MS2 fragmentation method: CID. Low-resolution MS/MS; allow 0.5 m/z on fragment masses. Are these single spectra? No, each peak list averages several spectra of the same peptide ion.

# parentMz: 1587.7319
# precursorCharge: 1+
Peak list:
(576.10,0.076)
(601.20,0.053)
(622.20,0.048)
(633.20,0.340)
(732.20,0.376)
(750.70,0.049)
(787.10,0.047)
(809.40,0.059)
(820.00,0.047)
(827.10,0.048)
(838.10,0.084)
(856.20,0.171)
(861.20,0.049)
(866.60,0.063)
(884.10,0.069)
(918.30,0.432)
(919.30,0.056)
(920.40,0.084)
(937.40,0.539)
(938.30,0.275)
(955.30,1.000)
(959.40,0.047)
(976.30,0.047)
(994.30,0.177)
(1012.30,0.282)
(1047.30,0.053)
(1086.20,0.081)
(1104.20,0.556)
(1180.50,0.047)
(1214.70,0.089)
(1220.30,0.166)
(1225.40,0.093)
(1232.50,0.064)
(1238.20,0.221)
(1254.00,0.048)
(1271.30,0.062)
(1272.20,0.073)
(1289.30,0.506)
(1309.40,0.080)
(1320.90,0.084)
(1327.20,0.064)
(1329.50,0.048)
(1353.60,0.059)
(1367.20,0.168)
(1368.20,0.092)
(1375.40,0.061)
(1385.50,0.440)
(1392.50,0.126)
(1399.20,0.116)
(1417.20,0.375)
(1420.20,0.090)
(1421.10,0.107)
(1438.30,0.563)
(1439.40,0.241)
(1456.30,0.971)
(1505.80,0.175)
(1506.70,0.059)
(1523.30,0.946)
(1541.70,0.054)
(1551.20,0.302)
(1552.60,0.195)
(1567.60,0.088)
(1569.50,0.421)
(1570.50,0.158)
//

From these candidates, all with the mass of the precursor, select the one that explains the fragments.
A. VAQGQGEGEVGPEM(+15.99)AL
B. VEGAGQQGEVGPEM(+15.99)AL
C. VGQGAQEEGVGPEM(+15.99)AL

Answer: A
b and y ions that find a matching peak: 16 for A, 11 for B and 11 for C.

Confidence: high, 99%
Peak annotations:
633.20: y6+
732.20: y7+
861.20: y8+
918.30: y9+
1047.30: y10+
1104.20: y11+
1289.30: y13+
1417.20: y14+
856.20: b9+
955.30: b10+
1012.30: b11+
1238.20: b13+
1385.50: b14+
1456.30: b15+
1086.20: y11-H2O+
838.10: b9-H2O+
937.40: b10-H2O+
994.30: b11-H2O+
1220.30: b13-H2O+
1438.30: b15-H2O+
1569.50: prec-H2O+
919.30: y9+ isotope
938.30: b10-H2O+ isotope
1439.40: b15-H2O+ isotope